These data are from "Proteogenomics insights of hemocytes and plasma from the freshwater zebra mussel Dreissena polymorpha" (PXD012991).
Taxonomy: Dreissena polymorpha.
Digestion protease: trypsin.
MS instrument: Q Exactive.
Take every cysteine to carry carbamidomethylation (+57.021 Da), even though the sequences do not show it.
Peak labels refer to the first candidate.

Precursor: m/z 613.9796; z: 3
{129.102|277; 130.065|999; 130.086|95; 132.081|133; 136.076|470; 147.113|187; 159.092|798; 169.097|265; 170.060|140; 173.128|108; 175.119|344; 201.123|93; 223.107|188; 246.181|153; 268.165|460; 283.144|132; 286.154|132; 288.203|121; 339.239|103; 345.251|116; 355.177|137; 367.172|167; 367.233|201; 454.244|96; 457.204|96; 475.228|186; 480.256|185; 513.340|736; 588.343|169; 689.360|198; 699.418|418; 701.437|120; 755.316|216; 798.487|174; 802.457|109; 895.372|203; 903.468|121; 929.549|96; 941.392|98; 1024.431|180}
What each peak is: 159.092 = immonium W, 513.340 = y5, 268.165 = int(PAV), 699.418 = y6, 129.102 = y1-H2O, 755.316 = b7, 367.233 = int(PAVV), 147.113 = y1, 480.256 = b5, 1024.431 = b9-H2O, 798.487 = y7, 367.172 = b4, 246.181 = y2, 355.177 = int(WPA), 345.251 = y3, 173.128 = y3++, 941.392 = b8, 454.244 = int(VWPA), 130.086 = y1-NH3
Best hit: ATGHLCDWTVWPAVVK [99%]
PTMs: only the fixed ones
Elemental formula: C85H126N22O22S
Mass error: +1.7 ppm
Explained intensity: 52%
Cleavages seen: 10 of 15
From protein: Mitochondria-eating protein C-terminal domain-containing protein (DPMN_105756, A0A9D4QHR6)
Residues: 134-149
Measured neutral mass: 1838.917 Da
Stretches of unproven order: A1-H4, C6-D7, P12-A13